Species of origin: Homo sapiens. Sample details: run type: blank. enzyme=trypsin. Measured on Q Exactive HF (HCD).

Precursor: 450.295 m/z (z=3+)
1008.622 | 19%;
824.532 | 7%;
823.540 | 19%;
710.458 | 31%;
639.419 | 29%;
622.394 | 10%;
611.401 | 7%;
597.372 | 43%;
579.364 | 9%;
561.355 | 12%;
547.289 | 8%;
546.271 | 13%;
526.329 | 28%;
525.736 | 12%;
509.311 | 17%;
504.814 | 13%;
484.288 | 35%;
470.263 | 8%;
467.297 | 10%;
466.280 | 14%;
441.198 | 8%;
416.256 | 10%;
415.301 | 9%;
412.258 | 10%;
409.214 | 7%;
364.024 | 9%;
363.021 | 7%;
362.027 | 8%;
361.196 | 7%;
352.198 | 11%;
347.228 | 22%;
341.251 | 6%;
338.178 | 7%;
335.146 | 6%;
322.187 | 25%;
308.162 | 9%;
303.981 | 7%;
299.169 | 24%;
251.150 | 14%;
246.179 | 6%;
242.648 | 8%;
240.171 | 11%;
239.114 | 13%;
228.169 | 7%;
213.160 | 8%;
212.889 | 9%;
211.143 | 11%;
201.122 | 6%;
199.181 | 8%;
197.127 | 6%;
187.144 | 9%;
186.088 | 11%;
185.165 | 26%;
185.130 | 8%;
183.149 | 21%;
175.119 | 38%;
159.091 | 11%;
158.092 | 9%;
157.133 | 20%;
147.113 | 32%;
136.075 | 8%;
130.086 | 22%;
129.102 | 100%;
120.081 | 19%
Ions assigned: 129.102 = y1-H2O, 130.086 = y1-NH3, 147.113 = y1, 158.092 = internal GQ-CO, 185.165 = internal VI-CO, 186.088 = internal GQ, 201.122 = internal TV, 211.143 = b2-NH3, 213.160 = internal VI, 228.169 = b2, 239.114 = internal HT, 242.648 = y4++, 246.179 = y2, 251.150 = internal LH, 299.169 = internal IGQ, 341.251 = b3, 347.228 = y3, 352.198 = internal LHT, 412.258 = internal IGQL, 466.280 = y4-H2O, 467.297 = y8-H2O++, 484.288 = y4, 504.814 = y9++, 509.311 = b5-NH3, 561.355 = y10++, 579.364 = y5-H2O, 597.372 = y5, 622.394 = b6-NH3, 639.419 = b6, 710.458 = y6, 823.540 = y7, 1008.622 = y9
Best hit: KVIGQLLLHTVK (prob. 99%)
Mods: none
Protein match: E3 ubiquitin-protein ligase RNF149 (RNF149, Q8NC42)